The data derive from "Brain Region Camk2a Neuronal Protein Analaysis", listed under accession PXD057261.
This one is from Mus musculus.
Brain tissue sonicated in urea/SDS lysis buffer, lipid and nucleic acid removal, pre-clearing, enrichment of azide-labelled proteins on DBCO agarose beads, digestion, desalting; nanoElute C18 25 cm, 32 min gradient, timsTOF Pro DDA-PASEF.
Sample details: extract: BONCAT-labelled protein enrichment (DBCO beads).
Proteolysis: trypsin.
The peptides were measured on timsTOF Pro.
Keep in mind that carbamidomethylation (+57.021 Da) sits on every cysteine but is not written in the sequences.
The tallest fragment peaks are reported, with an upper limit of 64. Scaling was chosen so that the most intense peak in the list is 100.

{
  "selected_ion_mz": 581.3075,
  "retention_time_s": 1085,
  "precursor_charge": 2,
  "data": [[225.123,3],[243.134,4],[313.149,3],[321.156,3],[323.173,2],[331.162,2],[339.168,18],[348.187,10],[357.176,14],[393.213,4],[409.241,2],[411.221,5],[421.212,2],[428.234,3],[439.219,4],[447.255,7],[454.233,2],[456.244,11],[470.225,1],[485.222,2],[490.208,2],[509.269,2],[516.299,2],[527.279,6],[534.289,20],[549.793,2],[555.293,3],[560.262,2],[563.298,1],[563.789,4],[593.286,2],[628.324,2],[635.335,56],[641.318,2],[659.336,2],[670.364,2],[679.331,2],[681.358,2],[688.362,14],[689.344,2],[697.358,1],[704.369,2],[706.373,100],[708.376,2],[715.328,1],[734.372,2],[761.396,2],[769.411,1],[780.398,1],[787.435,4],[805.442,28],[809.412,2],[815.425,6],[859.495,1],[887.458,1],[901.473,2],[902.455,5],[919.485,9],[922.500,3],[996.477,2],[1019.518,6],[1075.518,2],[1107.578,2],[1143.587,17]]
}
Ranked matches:
#1 [Formyl]-LTNVATSVSNK (0.85)
#2 something unlisted (0.15)
PTMs: formylation on the N-terminus | Monoisotopic mass: 1160.6037 Da | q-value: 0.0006 | Protein match: Vesicular inhibitory amino acid transporter (Slc32a1, O35633) | Protein positions: 9-19
Assignments:
y3 +SNK 348.187
y4 +V 447.255
y5 +S 534.289
y6 +T 635.335
y7 +A 706.373
y8 +V 805.442
y9 +N 919.485
b2 +[Formyl]-LT 243.134
b3 +N 357.176
b4 +V 456.244
b5 +A 527.279
b6 +T 628.324
y3-NH3 331.162
y7-H2O 688.362
y7-NH3 689.344
y8-H2O 787.435
y9-NH3 902.455
b2-H2O 225.123
b3-H2O 339.168
b4-NH3 439.219
b5-H2O 509.269
b7-H2O 697.358